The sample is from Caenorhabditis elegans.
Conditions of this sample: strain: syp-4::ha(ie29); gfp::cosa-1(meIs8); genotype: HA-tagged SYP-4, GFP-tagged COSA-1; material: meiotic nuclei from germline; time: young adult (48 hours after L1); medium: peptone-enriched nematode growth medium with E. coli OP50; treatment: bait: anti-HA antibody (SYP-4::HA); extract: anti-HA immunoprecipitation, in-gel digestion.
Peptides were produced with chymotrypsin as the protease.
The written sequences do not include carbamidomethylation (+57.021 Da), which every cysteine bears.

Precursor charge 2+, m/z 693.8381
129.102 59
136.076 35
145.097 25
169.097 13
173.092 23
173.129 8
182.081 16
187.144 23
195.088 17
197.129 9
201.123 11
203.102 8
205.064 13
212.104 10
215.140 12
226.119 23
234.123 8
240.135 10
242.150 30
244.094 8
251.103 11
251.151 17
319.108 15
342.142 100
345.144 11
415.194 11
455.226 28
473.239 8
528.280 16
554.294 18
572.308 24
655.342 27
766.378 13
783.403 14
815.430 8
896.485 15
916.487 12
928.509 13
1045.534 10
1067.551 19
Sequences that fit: {"TAM[Oxidation]GNLQTVIHGE": "confident"}
Calculated mass: 1385.6609 Da | Precursor error: +0.5 ppm | Bonds covered: 8 of 12 | Protein match: Ig-like domain-containing protein (zig-11, Q9BPN5) | Residues: 31-43 | Protein's organism: Caenorhabditis elegans | Peptide ends: one end was not made by the enzyme
Ions assigned:
342.142  y3 +HGE
455.226  y4 +I
554.294  y5 +V
655.342  y6 +T
783.403  y7 +Q
896.485  y8 +L
1067.551  y10 +GN
173.092  b2 +TA
1045.534  b10
766.378  y7-NH3
145.097  a2
319.108  M[Oxidation]GN internal